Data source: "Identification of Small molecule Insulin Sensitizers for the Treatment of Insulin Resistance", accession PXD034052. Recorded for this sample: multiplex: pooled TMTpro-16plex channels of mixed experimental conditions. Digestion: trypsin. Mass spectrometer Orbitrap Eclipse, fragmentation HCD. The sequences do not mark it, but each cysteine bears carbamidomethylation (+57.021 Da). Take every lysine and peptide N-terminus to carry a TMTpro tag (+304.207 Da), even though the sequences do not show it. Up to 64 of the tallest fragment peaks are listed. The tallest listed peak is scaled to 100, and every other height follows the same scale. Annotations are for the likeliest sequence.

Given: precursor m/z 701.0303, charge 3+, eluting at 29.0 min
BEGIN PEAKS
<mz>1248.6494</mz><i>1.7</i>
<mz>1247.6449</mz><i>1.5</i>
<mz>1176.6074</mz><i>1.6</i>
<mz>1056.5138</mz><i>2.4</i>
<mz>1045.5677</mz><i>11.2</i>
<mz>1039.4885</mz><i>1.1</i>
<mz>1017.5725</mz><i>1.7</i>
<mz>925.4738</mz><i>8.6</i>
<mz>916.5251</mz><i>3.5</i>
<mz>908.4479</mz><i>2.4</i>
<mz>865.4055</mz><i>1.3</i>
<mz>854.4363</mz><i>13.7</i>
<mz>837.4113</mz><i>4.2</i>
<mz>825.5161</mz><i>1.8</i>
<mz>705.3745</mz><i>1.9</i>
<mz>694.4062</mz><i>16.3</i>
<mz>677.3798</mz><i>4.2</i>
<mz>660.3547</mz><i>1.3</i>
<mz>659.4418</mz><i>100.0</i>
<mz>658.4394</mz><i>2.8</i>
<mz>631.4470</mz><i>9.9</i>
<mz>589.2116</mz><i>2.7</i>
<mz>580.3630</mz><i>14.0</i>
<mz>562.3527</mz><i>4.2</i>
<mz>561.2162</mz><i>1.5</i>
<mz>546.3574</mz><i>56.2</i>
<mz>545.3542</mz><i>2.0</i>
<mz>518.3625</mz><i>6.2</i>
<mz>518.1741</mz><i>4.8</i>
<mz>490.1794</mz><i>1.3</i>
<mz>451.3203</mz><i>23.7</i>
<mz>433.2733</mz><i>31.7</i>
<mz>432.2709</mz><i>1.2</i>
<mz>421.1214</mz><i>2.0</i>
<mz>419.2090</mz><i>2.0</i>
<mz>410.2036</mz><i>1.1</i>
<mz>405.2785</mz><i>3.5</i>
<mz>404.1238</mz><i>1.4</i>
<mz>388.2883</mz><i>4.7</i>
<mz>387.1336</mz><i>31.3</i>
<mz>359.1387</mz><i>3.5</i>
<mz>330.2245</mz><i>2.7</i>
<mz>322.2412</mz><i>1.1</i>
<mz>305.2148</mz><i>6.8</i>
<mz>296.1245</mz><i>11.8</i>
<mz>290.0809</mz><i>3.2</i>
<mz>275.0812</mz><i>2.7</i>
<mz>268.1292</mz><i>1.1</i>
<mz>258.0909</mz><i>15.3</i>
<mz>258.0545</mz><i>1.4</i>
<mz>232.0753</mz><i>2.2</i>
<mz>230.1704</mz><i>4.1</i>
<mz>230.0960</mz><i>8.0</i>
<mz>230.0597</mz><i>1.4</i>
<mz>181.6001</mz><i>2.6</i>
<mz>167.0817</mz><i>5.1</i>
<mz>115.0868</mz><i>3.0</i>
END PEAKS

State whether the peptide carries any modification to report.
No modification to report.

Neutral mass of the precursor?
2100.069 Da, obtained as 3 × (m/z − 1.00728).

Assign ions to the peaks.
451.32 [y1 +K] | 580.36 [y2 +E] | 694.41 [y3 +N] | 854.44 [y4 +C] | 925.47 [y5 +A] | 1056.51 [y6 +M] | 433.27 [b1 +Q] | 546.36 [b2 +L] | 659.44 [b3 +L] | 916.53 [b5 +PC] | 1045.57 [b6 +E] | 1176.61 [b7 +M] | 1247.64 [b8 +A] | 562.35 [y2-H2O] | 677.38 [y3-NH3] | 837.41 [y4-NH3] | 419.21 [y4-NH3++] | 908.45 [y5-NH3] | 1039.49 [y6-NH3] | 405.28 [a1] | 518.36 [a2] | 631.45 [a3] | 1017.57 [a6] | 230.10 [PC-CO internal] | 232.08 [AC internal] | 258.09 [PC internal] | 275.08 [CN internal] | 290.08 [CE internal] | 387.13 [PCE internal] | 404.12 [CNE internal] | 421.12 [CEM internal] | 518.17 [PCEM internal] | 589.21 [PCEMA internal] | 305.21 [whole tag] | 1248.65 [b8 isotope]

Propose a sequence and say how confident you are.
1) QLLPCEMACNEK [very strong]